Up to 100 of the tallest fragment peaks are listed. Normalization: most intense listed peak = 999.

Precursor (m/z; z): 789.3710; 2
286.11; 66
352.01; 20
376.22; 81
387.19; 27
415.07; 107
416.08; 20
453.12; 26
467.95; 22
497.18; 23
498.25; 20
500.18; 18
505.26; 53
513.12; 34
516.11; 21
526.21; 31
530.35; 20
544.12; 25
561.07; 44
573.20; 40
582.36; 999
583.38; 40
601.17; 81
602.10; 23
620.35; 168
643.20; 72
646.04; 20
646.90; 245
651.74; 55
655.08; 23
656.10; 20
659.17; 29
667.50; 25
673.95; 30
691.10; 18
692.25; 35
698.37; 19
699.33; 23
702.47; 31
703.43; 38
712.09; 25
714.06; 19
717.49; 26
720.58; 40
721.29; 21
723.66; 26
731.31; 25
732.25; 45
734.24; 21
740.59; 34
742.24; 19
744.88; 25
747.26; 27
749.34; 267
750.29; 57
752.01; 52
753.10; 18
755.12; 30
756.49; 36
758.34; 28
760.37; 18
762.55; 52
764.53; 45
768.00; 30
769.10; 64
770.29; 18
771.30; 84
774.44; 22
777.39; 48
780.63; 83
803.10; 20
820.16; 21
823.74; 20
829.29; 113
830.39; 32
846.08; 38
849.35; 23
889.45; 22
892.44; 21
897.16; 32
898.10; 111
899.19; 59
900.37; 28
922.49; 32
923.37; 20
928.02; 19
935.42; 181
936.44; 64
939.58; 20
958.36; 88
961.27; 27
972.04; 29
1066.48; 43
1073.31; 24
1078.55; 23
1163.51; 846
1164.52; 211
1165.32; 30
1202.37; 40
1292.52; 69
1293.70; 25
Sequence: DGIEPMWEDEK[TMT6plex] [near certain]
Calculated mass: 1576.7282 Da
Source protein: Eukaryotic translation initiation factor 4E (EIF4E, P06730)
Residues: 96-106
Species: Homo sapiens
Observed mass: 1576.727 Da
Annotated peaks: 286.11: b3; 376.22: y1; 387.19: a4; 415.07: b4; 416.08: b4 M+1; 505.26: y2; 582.36: y7^2; 620.35: y3; 643.20: b6; 646.90: y8^2; 731.31: y4-18; 749.34: y4; 750.29: y4 M+1; 780.63: prec-18^2; 829.29: b7; 830.39: b7 M+1; 935.42: y5; 936.44: y5 M+1; 958.36: b8; 1066.48: y6; 1073.31: b9; 1163.51: y7; 1164.52: y7 M+1; 1202.37: b10; 1292.52: y8; 1293.70: y8 M+1

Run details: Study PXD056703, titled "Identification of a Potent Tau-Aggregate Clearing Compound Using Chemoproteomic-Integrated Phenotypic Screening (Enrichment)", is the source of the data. Sample origin: Homo sapiens. Enzymatic digestion was performed using trypsin. Run on Orbitrap Fusion Lumos, fragmented with CID. Fragment masses are of low resolution, good to about 0.5 m/z.